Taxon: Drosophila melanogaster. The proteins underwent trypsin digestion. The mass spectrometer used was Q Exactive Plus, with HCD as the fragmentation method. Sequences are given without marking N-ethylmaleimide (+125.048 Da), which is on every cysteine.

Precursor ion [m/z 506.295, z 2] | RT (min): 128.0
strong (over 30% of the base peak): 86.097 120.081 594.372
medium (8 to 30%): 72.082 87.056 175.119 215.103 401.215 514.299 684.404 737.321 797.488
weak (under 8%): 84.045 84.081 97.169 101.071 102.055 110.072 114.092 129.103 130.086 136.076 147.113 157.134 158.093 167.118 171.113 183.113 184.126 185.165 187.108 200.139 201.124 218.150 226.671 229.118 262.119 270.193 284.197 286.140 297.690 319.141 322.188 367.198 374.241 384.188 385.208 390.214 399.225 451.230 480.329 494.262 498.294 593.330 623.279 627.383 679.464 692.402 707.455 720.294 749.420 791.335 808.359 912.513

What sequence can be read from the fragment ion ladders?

For the precursor at m/z 506.295 in charge state 2+, the neutral mass is 1010.575 Da.

From a start of water plus a proton (19.018), the y ions read from the C-terminal end:
y1 175.119: +156.101 = R
y3 401.215: +226.096 = maybe E + P; order not shown
y4 514.299: +113.084 = L/I
y5 627.383: +113.084 = L/I
y6 684.404: +57.021 = G
y7 797.488: +113.084 = L/I
y8 912.513: +115.025 = D
Final y -> MH+: 99.07 = V

With a proton (1.007) as the starting point, the b ladder from the N-terminus reads:
b2 215.103: +214.096 = maybe D + V; order not shown
b4 385.208: +170.105 = maybe A + V, or G + L/I; order not shown
b5 498.294: +113.086 = L/I

Putting the steps together: VDLGLL[226.096]R. This is not a full sequence. L = Leu or Ile.

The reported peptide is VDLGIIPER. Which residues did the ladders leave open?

226.096: PE, 226.095 by calculation
Whole peptide: calculated 1010.576 Da, measured 1010.575.

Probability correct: 99%
Peak assignments: 72.082 imm(V), 84.045 imm(E-H2O), 86.097 imm(L/I), 102.055 imm(E), 158.093 y1-NH3, 171.113 int LG, 175.119 y1, 187.108 a2, 201.124 int DL-CO, 215.103 b2, 229.118 int DL, 284.197 int LGI, 286.140 int DLG, 367.198 b4-H2O, 384.188 y3-NH3, 385.208 b4, 399.225 int DLGI, 401.215 y3, 498.294 b5, 514.299 y4, 627.383 y5, 684.404 y6, 797.488 y7, 912.513 y8